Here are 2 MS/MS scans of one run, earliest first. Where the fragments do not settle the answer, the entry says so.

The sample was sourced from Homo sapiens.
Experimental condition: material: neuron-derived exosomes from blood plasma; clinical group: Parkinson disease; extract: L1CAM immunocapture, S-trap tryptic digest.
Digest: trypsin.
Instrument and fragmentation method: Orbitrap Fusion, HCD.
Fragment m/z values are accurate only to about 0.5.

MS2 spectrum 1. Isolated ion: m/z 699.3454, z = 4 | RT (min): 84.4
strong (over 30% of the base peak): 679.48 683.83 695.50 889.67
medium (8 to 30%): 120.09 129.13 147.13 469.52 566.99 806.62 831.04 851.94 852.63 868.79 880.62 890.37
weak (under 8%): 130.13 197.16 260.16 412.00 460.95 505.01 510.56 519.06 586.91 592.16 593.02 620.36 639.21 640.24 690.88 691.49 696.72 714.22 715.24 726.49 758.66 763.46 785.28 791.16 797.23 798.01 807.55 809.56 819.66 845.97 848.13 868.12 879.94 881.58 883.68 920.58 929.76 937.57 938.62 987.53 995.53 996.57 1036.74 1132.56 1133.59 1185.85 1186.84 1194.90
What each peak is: -
Candidate sequences: not identified

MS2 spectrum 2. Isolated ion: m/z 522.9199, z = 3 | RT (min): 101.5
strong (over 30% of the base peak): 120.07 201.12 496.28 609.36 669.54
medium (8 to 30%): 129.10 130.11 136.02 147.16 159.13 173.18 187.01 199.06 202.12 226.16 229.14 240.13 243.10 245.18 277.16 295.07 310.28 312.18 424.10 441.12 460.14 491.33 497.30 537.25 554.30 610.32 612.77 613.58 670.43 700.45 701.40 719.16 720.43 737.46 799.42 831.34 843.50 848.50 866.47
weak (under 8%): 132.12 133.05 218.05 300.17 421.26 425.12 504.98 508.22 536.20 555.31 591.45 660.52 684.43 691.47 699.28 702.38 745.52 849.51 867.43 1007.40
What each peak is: -
Candidate sequences: unidentified